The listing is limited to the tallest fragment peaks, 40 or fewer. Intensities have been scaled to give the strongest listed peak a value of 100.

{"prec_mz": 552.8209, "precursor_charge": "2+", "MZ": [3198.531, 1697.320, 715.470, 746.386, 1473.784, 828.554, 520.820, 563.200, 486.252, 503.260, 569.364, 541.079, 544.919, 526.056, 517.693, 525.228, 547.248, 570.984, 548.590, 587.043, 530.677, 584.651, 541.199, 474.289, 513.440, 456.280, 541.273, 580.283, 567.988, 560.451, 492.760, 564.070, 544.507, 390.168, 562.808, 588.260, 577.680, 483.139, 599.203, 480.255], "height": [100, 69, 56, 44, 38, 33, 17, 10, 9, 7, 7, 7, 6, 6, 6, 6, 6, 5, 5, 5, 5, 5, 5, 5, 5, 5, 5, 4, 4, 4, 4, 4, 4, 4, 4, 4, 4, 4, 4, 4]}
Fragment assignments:
ion	m/z
y4	474.289
y6 +IK	715.470
y7 +L	828.554
b3 +M[+15.9949]EL	390.168
b4 +I	503.260
b6 +KD	746.386
y4-H2O	456.280
parent-CH4SO²⁺	520.820
Suggested sequence: M[+15.9949]ELIKDVIK
P(correct): 0.98
Runners-up: n/a
Chemical formula: C49H89N11O15S | Monoisotopic mass: 1103.6260 Da | Mass error: +1.1 ppm | Share of listed intensity explained: 32% | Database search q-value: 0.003 | Precursor neutral mass: 1103.627 Da | Order taken from the database: M1-E2, V7-K9

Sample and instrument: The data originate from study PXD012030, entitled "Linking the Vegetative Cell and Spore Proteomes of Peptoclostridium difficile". The specimen is from Clostridioides difficile 630. Recorded for this sample: strain: 630; method: 15N metabolic labelling; ZIC-HILIC fractionation; nanoLC FT-ICR MS/MS. Peptides were produced with trypsin as the protease.